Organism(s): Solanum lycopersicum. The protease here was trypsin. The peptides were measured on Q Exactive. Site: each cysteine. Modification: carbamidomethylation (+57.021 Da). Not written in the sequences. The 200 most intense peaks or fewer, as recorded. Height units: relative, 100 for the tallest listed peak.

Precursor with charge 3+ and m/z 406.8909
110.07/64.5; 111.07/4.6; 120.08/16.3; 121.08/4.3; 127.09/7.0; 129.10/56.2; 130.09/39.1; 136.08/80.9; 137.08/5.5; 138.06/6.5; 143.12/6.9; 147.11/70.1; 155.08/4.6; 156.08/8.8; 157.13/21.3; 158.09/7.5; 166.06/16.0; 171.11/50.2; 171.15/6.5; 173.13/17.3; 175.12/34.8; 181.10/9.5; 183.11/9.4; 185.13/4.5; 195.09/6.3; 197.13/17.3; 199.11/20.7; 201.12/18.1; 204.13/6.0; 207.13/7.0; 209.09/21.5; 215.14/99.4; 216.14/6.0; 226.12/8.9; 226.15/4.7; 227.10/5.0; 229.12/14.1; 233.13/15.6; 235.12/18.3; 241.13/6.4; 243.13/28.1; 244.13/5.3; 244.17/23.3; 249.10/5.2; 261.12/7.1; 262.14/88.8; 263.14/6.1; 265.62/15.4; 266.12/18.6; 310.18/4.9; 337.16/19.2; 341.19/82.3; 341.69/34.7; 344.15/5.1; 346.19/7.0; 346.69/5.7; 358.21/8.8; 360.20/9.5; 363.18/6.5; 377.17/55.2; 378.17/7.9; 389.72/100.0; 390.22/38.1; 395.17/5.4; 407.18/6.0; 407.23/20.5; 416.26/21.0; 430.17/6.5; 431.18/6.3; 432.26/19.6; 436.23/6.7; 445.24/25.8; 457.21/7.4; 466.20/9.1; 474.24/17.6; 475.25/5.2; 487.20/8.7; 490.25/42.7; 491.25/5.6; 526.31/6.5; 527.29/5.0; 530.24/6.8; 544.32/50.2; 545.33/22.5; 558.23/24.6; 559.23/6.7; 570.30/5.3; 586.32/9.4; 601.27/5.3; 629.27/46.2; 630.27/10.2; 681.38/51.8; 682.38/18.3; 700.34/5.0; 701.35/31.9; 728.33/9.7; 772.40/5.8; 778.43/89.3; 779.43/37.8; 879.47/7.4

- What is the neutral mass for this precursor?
  First m/z − 1.00728, then × 3: 1217.651 Da.

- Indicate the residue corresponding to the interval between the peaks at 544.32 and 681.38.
  Gap 137.06: histidine (H), residue mass 137.06.

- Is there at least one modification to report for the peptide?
  No, none.

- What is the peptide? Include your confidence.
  {"LEPTPHQQLR": 0.99}

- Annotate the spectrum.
  110.07 imm H
111.07 imm H iso1
158.09 y1-NH3
175.12 y1
215.14 a2
216.14 a2 iso1
243.13 b2
341.19 y5^2
341.69 y5^2 iso1
363.18 internal-PHQ
389.72 y6^2
390.22 y6^2 iso1
416.26 y3
527.29 y4-NH3
544.32 y4
681.38 y5
682.38 y5 iso1
778.43 y6
779.43 y6 iso1
879.47 y7